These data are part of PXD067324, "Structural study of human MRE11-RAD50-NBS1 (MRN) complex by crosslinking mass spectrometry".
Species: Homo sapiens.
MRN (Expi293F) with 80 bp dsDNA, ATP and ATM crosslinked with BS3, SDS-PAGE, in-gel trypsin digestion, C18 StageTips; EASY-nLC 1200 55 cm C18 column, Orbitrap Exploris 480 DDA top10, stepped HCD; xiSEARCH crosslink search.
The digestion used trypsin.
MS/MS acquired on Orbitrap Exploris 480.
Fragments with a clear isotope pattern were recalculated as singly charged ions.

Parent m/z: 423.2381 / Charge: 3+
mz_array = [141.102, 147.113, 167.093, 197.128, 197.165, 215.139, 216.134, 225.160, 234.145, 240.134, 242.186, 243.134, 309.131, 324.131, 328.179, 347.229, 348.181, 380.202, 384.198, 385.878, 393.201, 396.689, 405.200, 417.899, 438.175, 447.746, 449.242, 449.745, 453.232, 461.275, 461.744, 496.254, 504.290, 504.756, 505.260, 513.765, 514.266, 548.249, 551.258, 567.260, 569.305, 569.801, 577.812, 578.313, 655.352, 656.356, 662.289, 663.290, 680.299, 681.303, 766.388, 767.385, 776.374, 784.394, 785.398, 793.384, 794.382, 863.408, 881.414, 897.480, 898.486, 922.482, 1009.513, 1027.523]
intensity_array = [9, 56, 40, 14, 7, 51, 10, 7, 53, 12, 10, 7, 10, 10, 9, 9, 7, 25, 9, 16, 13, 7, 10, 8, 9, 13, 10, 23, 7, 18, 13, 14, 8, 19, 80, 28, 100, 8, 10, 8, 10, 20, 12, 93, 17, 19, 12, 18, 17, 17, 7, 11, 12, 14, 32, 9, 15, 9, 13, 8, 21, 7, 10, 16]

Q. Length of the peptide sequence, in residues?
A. 10 residues long.

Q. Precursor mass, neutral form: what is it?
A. A neutral mass of 1266.692 Da follows from (m/z − 1.00728) × 3.

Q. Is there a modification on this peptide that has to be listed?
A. Yes. To be listed: carbamidomethylation on H6.

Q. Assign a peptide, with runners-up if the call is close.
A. LKEIEH(cam)NLSK
P(correct): 0.90

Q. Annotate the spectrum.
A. y1 (147.113), y2 (234.145), y8++ (513.765), y8-H2O++ (504.756), y4 (461.275), y5 (655.352), y6 (784.394), y9++ (577.812), y7++ (449.242), y2-H2O (216.134), b2 (242.186), int IEH(cam)N (551.258), y5++ (328.179), y3 (347.229), int EH(cam)N (438.175), y7 (897.480), y6-H2O (766.388), b2-NH3 (225.160)

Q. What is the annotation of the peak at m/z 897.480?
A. m/z 897.480 represents y7, namely the last 7 residues (IEHNLSK), charge 1+.

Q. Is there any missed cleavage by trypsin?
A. Yes, 1; the enzyme did not cut after K2.